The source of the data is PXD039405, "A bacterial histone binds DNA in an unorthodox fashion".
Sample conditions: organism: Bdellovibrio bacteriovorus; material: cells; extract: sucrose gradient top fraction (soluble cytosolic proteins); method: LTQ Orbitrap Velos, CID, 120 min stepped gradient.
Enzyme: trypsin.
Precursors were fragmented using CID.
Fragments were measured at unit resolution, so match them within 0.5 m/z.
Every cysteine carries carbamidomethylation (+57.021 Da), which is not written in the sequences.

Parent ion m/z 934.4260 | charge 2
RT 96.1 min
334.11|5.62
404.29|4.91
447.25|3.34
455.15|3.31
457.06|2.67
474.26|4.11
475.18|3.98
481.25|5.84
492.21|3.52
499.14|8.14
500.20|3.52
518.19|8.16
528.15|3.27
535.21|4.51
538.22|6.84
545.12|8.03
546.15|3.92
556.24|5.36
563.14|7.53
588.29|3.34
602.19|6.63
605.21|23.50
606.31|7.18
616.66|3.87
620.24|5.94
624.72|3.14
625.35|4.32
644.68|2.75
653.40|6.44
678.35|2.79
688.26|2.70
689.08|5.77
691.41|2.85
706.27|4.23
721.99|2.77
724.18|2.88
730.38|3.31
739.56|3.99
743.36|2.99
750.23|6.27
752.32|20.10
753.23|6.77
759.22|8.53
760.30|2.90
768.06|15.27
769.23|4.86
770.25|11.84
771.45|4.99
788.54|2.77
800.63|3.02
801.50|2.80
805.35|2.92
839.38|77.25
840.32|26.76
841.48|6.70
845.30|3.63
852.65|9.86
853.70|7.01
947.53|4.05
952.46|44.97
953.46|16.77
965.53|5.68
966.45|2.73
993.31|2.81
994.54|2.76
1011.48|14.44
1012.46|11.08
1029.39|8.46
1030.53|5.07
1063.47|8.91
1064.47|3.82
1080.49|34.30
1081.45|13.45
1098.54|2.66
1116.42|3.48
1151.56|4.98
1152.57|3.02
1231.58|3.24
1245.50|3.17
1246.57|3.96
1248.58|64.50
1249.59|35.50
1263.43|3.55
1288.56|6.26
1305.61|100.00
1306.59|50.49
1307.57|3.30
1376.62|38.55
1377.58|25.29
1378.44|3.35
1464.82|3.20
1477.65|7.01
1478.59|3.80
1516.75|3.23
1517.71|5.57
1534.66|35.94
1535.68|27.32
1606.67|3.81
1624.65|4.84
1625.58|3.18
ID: WM[+15.9949]GTAGPAQISFSNCPK, 99%
Chemical formula: C81H122N22O25S2; Matched intensity: 81%; Backbone bonds with an ion: 14 of 16; Protein match: Uncharacterized protein (B9G79_07195, A0A1Z3N7B4); Protein positions: 61-77; Neutral mass: 1866.837 Da; Order taken from the database: W1-M2, P16-K17
Peak identities: 404.29 is y3, 518.19 is y4, 605.21 is y5, 752.32 is y6, 839.38 is y7, 952.46 is y8, 1080.49 is y9, 1151.56 is y10, 1248.58 is y11, 1305.61 is y12, 1376.62 is y13, 1477.65 is y14, 1534.66 is y15, 768.06 is y15 2+, 334.11 is b2, 492.21 is b4, 563.14 is b5, 620.24 is b6, 1029.39 is b10, 1116.42 is b11, 1624.65 is b15, 588.29 is y5-NH3, 1063.47 is y9-NH3, 1231.58 is y11-NH3, 1288.56 is y12-NH3, 1516.75 is y15-H2O, 1517.71 is y15-NH3, 474.26 is b4-H2O, 545.12 is b5-H2O, 602.19 is b6-H2O, 770.25 is b8-H2O, 1011.48 is b10-H2O, 1098.54 is b11-H2O, 1245.50 is b12-H2O, 1246.57 is b12-NH3, 1606.67 is b15-H2O, 535.21 is a5, 546.15 is b5-H2O 13C, 606.31 is y5 13C, 753.23 is y6 13C, 771.45 is b8-H2O 13C, 840.32 is y7 13C, 953.46 is y8 13C, 1030.53 is b10 13C, 1064.47 is y9-NH3 13C, 1081.45 is y9 13C, 1152.57 is y10 13C, 1249.59 is y11 13C, 1306.59 is y12 13C, 1377.58 is y13 13C, 1478.59 is y14 13C, 1535.68 is y15 13C, 1625.58 is b15 13C